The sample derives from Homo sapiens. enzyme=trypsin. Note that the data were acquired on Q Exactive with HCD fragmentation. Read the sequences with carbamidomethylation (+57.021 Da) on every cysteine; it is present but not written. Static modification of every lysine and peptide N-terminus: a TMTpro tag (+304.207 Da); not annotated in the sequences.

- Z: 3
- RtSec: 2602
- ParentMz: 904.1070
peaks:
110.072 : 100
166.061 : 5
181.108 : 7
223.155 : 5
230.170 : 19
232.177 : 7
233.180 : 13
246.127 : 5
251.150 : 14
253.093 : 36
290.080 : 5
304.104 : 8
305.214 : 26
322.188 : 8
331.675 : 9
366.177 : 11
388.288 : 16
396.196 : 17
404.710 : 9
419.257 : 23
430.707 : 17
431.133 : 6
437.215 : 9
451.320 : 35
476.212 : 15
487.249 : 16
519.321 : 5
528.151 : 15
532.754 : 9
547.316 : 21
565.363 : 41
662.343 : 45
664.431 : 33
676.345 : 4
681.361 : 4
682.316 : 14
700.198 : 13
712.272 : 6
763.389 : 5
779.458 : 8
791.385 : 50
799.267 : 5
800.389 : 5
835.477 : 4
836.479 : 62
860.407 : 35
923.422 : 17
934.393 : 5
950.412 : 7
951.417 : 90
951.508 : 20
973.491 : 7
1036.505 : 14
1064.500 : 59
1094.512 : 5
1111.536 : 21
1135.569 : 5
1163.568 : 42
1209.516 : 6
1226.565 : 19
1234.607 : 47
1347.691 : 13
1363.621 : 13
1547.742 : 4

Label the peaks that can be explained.
451.320 (y1+), 565.363 (y2+), 664.431 (y3+), 779.458 (y4+), 836.479 (y5+), 951.508 (y6+), 1111.536 (y7+), 1226.565 (y8+), 1363.621 (y9+), 682.316 (y9++), 1547.742 (y11+), 419.257 (b1+), 547.316 (b2+), 662.343 (b3+), 791.385 (b4+), 951.417 (b5+), 1064.500 (b6+), 1163.568 (b7+), 1234.607 (b8+), 1347.691 (b9+), 800.389 (b11++), 1094.512 (y7-NH3+), 934.393 (b5-NH3+), 519.321 (a2+), 763.389 (a4+), 923.422 (a5+), 1036.505 (a6+), 1135.569 (a7+), 223.155 (int(LH-CO)), 251.150 (int(LH)), 253.093 (int(HD)), 290.080 (int(EC)), 322.188 (int(ALH)), 366.177 (int(LHD)), 437.215 (int(ALHD)), 528.151 (int(HDCN(deam))), 110.072 (immonium H), 305.214 (cleaved tag)

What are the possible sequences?
NQDECIVALHDCN(deam)GDVNK
ID confidence: 0.99

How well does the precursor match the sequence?
The m/z should be 904.1067 in theory, so the error is +0.3 ppm.

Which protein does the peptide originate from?
Ubiquitin-associated protein 2 (UBAP2, Q5T6F2), residues 67 to 84.